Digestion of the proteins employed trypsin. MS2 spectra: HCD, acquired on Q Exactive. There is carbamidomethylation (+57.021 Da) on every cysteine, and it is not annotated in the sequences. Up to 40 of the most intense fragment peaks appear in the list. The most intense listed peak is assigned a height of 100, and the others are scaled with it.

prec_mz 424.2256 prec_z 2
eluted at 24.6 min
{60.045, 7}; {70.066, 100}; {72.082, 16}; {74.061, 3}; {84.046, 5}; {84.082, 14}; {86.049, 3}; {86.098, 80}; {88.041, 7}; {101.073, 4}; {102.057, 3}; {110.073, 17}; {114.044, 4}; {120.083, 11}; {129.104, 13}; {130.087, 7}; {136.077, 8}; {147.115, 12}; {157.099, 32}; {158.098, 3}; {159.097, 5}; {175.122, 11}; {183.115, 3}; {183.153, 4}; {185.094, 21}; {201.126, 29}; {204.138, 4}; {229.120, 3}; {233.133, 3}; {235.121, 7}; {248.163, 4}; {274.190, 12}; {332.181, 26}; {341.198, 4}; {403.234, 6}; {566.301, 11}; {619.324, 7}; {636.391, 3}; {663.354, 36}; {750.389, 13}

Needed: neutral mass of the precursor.
It is 846.437 Da, since (m/z − 1.00728) × 2 gives that value.

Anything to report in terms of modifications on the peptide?
Modifications to report: none.

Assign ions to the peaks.
60.05 = S immonium, 70.07 = P immonium, 72.08 = V immonium, 84.05 = E-H2O immonium, 102.06 = E immonium, 136.08 = Y immonium, 157.10 = a2, 175.12 = y1, 185.09 = b2, 201.13 = EV-CO internal, 229.12 = EV internal, 274.19 = y2, 332.18 = y5(2+), 403.23 = y3, 566.30 = y4, 663.35 = y5, 750.39 = y6

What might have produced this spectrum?
PSPYEVR (confidence 99%)

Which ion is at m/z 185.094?
The peak at m/z 185.094 is the ion b2, which here means the first 2 residues (PS), charge 1+.

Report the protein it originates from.
Protein disulfide-isomerase A3 (PDIA3, P30101), residues 442 to 448.